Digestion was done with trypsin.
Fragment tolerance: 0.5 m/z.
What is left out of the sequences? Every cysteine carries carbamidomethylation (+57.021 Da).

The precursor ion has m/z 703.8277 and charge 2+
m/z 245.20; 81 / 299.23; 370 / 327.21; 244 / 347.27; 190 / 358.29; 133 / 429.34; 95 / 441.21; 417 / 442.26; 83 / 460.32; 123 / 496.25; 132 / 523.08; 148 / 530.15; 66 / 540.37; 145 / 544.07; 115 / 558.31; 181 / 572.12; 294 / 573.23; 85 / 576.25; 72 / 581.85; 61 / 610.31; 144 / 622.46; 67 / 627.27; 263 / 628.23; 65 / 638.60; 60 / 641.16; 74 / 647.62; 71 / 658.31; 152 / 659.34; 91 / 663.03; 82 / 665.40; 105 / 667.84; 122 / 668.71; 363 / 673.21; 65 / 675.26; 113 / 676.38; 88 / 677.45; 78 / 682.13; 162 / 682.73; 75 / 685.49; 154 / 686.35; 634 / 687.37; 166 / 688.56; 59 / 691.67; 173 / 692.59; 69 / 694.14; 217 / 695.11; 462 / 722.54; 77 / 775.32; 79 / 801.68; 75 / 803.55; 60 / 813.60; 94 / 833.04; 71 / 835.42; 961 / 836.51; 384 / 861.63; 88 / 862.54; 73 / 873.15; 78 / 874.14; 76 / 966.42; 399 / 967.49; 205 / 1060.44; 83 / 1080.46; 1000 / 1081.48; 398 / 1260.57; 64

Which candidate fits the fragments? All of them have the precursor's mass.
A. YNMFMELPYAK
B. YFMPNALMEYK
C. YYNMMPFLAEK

Best fit: C
Matched fragment ions of the b and y series: 3 for A, 3 for B and 12 for C.

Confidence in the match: 99%
Identified fragments: 299.23: a2, 327.21: b2, 347.27: y3, 441.21: b3, 460.32: y4, 572.12: b4, 573.23: b4 M+1, 622.46: y10++, 675.26: a5, 695.11: precursor-H2O++, 835.42: y7, 836.51: y7 M+1, 966.42: y8, 967.49: y8 M+1, 1060.44: b8, 1080.46: y9, 1081.48: y9 M+1, 1260.57: b10